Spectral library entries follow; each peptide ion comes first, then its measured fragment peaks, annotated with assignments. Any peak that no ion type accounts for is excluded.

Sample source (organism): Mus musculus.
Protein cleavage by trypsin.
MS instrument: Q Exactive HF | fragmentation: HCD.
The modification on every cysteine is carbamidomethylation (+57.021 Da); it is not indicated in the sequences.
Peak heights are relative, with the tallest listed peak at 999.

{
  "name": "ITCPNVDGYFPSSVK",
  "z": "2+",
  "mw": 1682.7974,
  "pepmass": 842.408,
  "Mz": [147.113, 187.144, 197.129, 212.103, 215.139, 311.172, 357.159, 372.134, 426.199, 471.202, 517.298, 646.281, 655.327, 664.366, 735.343, 735.842, 827.432, 884.453, 999.480, 1098.542, 1212.583, 1309.645],
  "I": [182, 163, 222, 321, 93, 213, 673, 210, 112, 107, 923, 84, 189, 293, 164, 175, 127, 466, 681, 229, 167, 999],
  "annotation": ["y1", "a2", "b2-H2O", "internal-PN", "b2", "internal-PNV", "b3-H2O", "internal-CPN", "internal-PNVD", "internal-CPNV", "y5", "internal-PNVDGY", "y12(2+)", "y6", "y13(2+)", "y13(2+) iso1", "y7", "y8", "y9", "y10", "y11", "y12"]
}
Match probability: 0.99

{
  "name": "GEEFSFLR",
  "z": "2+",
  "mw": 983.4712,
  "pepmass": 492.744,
  "Mz": [159.077, 175.119, 187.071, 235.108, 261.159, 288.203, 316.114, 435.272, 505.276, 522.304, 669.372, 780.404, 798.415],
  "I": [766, 460, 796, 141, 71, 260, 135, 208, 82, 895, 999, 183, 937],
  "annotation": ["a2", "y1", "b2", "internal-FS", "internal-FL", "y2", "b3", "y3", "y4-NH3", "y4", "y5", "y6-H2O", "y6"]
}
Match probability: 0.99

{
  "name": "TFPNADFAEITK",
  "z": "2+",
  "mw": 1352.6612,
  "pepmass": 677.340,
  "Mz": [147.113, 184.108, 212.103, 221.129, 230.150, 248.161, 249.123, 283.140, 361.245, 398.167, 463.183, 490.288, 544.770, 553.280, 561.324, 616.273, 708.393, 823.422, 894.458, 991.474, 1008.500, 1105.554],
  "I": [89, 77, 385, 999, 36, 157, 149, 153, 91, 174, 45, 85, 72, 485, 130, 56, 244, 175, 342, 39, 318, 425],
  "annotation": ["y1", "internal-PN-CO", "internal-PN", "a2", "y2-H2O", "y2", "b2", "internal-PNA", "y3", "internal-PNAD", "internal-DFAE", "y4", "y10-NH3(2+)", "y10(2+)", "y5", "internal-PNADFA", "y6", "y7", "y8", "y9-NH3", "y9", "y10"]
}
Match probability: 0.99

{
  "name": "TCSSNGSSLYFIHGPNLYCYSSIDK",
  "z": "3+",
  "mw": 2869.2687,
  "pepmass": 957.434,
  "Mz": [234.091, 262.086, 262.140, 349.118, 549.289, 712.352, 777.358, 777.860, 872.383, 907.436, 988.966, 1035.445, 1089.017, 1132.535, 1161.048, 1261.579, 1262.086, 1305.103, 1359.632, 1360.625, 1416.648, 1553.710, 1813.854],
  "I": [322, 999, 275, 170, 158, 196, 178, 262, 228, 204, 257, 235, 172, 268, 332, 237, 399, 767, 150, 187, 902, 473, 192],
  "annotation": ["a2", "b2", "y2", "b3", "y5", "y6", "y13(2+)", "y13(2+) iso1", "y7", "y15(2+)", "y16(2+)", "y8", "y18(2+)", "y19(2+)", "y20(2+)", "y22(2+)", "y22(2+) iso1", "y23(2+)", "y11", "y11 iso1", "y12", "y13", "y15"]
}
Match probability: 0.99